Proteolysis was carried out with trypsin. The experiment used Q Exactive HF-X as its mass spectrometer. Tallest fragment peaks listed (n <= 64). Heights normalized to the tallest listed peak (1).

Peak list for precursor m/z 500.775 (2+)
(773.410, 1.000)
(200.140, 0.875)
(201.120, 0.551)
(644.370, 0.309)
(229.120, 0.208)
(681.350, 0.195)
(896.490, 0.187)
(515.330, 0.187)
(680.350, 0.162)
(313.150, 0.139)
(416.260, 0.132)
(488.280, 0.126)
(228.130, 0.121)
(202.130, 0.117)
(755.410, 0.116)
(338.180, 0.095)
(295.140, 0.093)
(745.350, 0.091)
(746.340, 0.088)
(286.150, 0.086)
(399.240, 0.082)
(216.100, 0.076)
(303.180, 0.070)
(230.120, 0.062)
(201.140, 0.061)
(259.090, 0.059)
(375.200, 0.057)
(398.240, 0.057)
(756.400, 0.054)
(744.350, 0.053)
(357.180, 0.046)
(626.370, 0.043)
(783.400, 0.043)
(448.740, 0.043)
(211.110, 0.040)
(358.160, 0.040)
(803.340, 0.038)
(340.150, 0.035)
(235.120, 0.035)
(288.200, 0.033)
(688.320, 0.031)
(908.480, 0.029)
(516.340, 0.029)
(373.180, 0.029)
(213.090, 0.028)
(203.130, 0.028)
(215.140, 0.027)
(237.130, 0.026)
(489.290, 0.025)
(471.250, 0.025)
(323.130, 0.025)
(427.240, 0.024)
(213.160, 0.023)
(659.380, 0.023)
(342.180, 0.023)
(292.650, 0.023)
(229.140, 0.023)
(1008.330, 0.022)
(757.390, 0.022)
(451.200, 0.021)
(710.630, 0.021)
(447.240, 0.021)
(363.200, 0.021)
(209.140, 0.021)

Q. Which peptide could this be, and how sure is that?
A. NIEEVLQR - 0.99

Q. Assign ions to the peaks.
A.
200.140: a2
211.110: b2-NH3
213.160: internal-VL
228.130: b2
259.090: internal-EE
286.150: y2-NH3
303.180: y2
340.150: b3-NH3
357.180: b3
358.160: internal-EEV
399.240: y3-NH3
416.260: y3
515.330: y4
626.370: y5-H2O
644.370: y5
680.350: b6-H2O
681.350: b6-NH3
755.410: y6-H2O
756.400: y6-NH3
773.410: y6

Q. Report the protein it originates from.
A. Vesicle-trafficking protein SEC22b (Sec22b, Q4KM74), residues 152 to 159.

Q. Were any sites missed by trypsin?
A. No missed cleavages.